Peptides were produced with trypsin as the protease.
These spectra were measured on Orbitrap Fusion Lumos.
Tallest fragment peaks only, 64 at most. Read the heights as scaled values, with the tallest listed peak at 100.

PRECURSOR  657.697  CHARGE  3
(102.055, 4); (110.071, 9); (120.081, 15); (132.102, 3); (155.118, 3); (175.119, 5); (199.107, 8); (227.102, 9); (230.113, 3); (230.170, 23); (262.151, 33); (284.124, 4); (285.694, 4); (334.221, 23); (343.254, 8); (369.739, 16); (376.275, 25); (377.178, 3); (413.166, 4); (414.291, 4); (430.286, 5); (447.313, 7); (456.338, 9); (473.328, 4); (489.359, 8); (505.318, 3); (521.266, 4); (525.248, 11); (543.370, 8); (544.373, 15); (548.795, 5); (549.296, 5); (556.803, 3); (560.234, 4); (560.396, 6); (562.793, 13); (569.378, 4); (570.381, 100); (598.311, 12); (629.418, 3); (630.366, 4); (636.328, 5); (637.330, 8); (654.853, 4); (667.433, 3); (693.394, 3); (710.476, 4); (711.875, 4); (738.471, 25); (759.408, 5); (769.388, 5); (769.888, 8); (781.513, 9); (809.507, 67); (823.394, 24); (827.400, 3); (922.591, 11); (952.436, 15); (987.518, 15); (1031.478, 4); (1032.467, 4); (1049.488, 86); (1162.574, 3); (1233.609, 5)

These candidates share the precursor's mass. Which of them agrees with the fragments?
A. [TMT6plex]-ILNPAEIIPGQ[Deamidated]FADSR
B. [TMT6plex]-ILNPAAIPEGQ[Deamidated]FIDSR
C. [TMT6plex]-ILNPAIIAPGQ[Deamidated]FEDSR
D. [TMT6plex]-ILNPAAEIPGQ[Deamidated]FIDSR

The answer is [TMT6plex]-ILNPAAIPEGQ[Deamidated]FIDSR, option B. How many b and y ions does each candidate match? 9 for A, 17 for B, 9 for C and 13 for D.

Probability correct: 98%
Peak annotations: 570.381 = b3+, 1049.488 = y9+, 809.507 = b6+, 262.151 = y2+, 738.471 = b5+, 823.394 = y7+, 230.170 = whole tag, 952.436 = y8+, 120.081 = imm. F, 525.248 = y9++, 922.591 = b7+, 781.513 = a6+, 456.338 = b2+, 227.102 = PE internal, 637.330 = y5+, 199.107 = PE-CO internal, 343.254 = b1+, 1233.609 = y11+, 175.119 = y1+, 413.166 = PEGQ[Deamidated] internal, 102.055 = imm. E, 1031.478 = y9-H2O+, 284.124 = PEG internal, 560.234 = PEGQ[Deamidated]F internal, 1032.467 = y9-NH3+, 710.476 = a5+, 377.178 = y3+, 1162.574 = y10+, 667.433 = b4+